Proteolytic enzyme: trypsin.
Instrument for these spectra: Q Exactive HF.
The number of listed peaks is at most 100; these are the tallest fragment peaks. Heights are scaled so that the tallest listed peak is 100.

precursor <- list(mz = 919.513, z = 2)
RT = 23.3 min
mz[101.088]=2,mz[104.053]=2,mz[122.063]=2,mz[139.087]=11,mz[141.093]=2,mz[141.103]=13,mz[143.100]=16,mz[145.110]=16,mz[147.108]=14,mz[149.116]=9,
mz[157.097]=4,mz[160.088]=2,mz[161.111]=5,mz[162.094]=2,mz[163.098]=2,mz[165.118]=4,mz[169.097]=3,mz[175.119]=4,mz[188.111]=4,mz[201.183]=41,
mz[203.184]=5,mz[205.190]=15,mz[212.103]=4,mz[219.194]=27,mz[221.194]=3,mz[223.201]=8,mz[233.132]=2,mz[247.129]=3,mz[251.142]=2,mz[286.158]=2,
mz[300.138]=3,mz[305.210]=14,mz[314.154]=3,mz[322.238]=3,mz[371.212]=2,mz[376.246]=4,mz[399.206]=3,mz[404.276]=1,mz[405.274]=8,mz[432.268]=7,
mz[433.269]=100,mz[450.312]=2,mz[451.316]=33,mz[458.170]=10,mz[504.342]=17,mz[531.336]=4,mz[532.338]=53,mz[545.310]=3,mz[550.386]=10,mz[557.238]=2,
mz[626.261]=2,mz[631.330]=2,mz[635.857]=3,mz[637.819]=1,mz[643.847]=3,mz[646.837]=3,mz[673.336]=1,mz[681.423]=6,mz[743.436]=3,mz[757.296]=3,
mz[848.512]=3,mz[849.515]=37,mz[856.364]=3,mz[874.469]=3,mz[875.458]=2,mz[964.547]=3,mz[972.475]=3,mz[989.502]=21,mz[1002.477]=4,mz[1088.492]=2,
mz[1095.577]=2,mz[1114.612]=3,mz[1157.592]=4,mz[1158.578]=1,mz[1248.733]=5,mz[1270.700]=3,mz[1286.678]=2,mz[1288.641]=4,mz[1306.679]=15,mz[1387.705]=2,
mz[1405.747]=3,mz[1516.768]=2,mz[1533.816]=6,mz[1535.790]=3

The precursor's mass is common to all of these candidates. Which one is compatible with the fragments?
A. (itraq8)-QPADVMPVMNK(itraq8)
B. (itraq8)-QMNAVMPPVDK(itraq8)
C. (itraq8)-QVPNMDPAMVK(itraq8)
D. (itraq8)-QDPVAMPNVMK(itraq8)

C

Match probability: 0.99
Assignments: 104.053 M immonium, 141.103 int. PA-28, 169.097 int. PA, 212.103 int. PN, 300.138 int. PAM, 305.210 cleaved tag, 399.206 int. PAMV, 405.274 a1, 433.269 b1, 451.316 y1, 458.170 int. PNMD, 504.342 a2, 532.338 b2, 550.386 y2, 626.261 int. PNMDPA, 681.423 y3, 743.436 b4, 849.515 y5, 874.469 b5, 964.547 y6, 972.475 b6-17, 989.502 b6, 1095.577 y7, 1157.592 b8, 1288.641 b9, 1306.679 y9, 1387.705 b10, 1405.747 y10